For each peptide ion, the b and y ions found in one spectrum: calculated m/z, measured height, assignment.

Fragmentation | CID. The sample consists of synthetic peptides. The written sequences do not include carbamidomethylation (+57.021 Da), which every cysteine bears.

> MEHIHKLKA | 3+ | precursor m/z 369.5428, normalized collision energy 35
218.150, 45 "y2"
230.168, 34 "y4++"
256.120, 5 "b4++"
261.090, 126 "b2"
298.698, 122 "y5++"
324.650, 185 "b5++"
331.234, 69 "y3"
355.240, 131 "y6++"
388.697, 21 "b6++"
398.149, 51 "b3"
423.769, 999 "y7++"
445.239, 16 "b7++"
459.329, 132 "y4"
488.290, 895 "y8++"
509.287, 159 "b8++"
511.233, 30 "b4"
596.388, 72 "y5"
648.292, 36 "b5"
709.472, 34 "y6"
776.387, 5 "b6"
889.471, 6 "b7"

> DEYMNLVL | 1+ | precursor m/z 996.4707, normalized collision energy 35
344.254, 2 "y3"
408.140, 14 "b3"
458.297, 13 "y4"
539.181, 10 "b4"
589.338, 9 "y5"
653.224, 32 "b5"
752.401, 53 "y6"
766.308, 501 "b6"
865.376, 999 "b7"
881.444, 37 "y7"

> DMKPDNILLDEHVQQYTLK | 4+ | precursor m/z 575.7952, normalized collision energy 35
181.126, 1 "y3++"
247.075, 14 "b2"
260.197, 7 "y2"
294.128, 5 "b5++"
339.522, 5 "y8+++"
351.150, 21 "b6++"
361.245, 8 "y3"
375.170, 22 "b3"
382.536, 7 "y9+++"
407.692, 179 "b7++"
440.250, 14 "y7++"
458.574, 66 "y11+++"
464.234, 158 "b8++"
472.222, 10 "b4"
474.562, 19 "b12+++"
496.268, 272 "y12+++"
507.585, 13 "b13+++"
520.776, 51 "b9++"
524.308, 29 "y4"
578.289, 1 "b10++"
587.249, 13 "b5"
592.958, 7 "b15+++"
610.320, 16 "y15+++"
630.815, 210 "y10++"
642.670, 30 "y16+++"
642.811, 30 "b11++"
647.312, 17 "b16+++"
652.366, 17 "y5"
687.357, 977 "y11++"
701.292, 250 "b6"
711.340, 11 "b12++"
718.689, 15 "b18+++"
743.899, 999 "y12++"
760.874, 12 "b13++"
780.425, 16 "y6"
800.441, 27 "y13++"
814.376, 250 "b7"
824.904, 3 "b14++"
857.462, 3 "y14++"
879.493, 8 "y7"
927.460, 24 "b8"
963.502, 5 "y16++"
970.465, 3 "b16++"
1020.988, 2 "b17++"
1027.549, 1 "y17++"
1040.544, 1 "b9"
1077.530, 1 "b18++"
1093.070, 1 "y18++"

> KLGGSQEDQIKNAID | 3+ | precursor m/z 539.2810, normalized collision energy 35
222.134, 1 "b5++"
242.186, 3 "b2"
247.129, 16 "y2"
286.164, 1 "b6++"
299.208, 5 "b3"
318.166, 2 "y3"
337.198, 5 "y6++"
350.685, 3 "b7++"
356.229, 1 "b4"
401.227, 8 "y7++"
408.198, 17 "b8++"
432.209, 5 "y4"
443.261, 5 "b5"
458.740, 44 "y8++"
472.228, 72 "b9++"
523.262, 17 "y9++"
528.770, 35 "b10++"
560.304, 42 "y5"
571.320, 6 "b6"
587.291, 3 "y10++"
592.817, 15 "b11++"
649.839, 29 "b12++"
659.318, 6 "y12++"
673.388, 25 "y6"
685.357, 342 "b13++"
700.362, 9 "b7"
741.899, 999 "b14++"
801.446, 4 "y7"
815.389, 10 "b8"
916.473, 1 "y8"
943.448, 10 "b9"
1045.516, 1 "y9"
1056.532, 5 "b10"
1184.627, 1 "b11"

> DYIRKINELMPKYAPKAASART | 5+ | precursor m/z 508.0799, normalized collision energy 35
174.106, 1 "y3++"
226.131, 234 "b5+++"
235.473, 43 "y7+++"
253.140, 26 "y5++"
263.825, 4 "b6+++"
267.824, 9 "y8+++"
276.167, 18 "y2"
279.098, 192 "b2"
288.659, 45 "y6++"
338.692, 18 "b5++"
344.854, 10 "b8+++"
345.858, 39 "y10+++"
347.204, 111 "y3"
382.549, 13 "b9+++"
392.182, 75 "b3"
395.235, 102 "b6++"
401.233, 365 "y8++"
420.907, 281 "y12+++"
426.229, 36 "b10+++"
434.236, 563 "y4"
436.751, 171 "y9++"
452.256, 36 "b7++"
464.587, 93 "y13+++"
502.282, 12 "y14+++"
505.273, 3 "y5"
516.777, 52 "b8++"
518.283, 277 "y10++"
545.296, 77 "y15+++"
548.283, 58 "b4"
555.632, 108 "b13+++"
573.319, 227 "b9++"
576.310, 448 "y6"
579.312, 96 "b14+++"
582.330, 119 "y11++"
583.310, 306 "y16+++"
611.662, 243 "b15+++"
621.005, 162 "y17+++"
630.857, 418 "y12++"
638.840, 325 "b10++"
654.361, 999 "b16+++"
663.703, 30 "y18+++"
676.378, 89 "b5"
687.366, 95 "b11++"
696.377, 78 "y13++"
704.405, 58 "y7"
715.737, 11 "y19+++"
751.413, 115 "b12++"
752.919, 71 "y14++"
753.432, 27 "y20+++"
754.409, 46 "b20+++"
789.462, 46 "b6"
801.458, 43 "y8"
806.442, 12 "b21+++"
817.440, 23 "y15++"
832.945, 39 "b13++"
868.464, 178 "b14++"
872.495, 5 "y9"
874.462, 3 "y16++"
903.505, 14 "b7"
1032.547, 12 "b8"
1035.558, 21 "y10"
1129.644, 2 "y20++"
1131.109, 4 "b20++"
1145.631, 7 "b9"
1163.653, 1 "y11"
1260.706, 3 "y12"
1276.672, 28 "b10"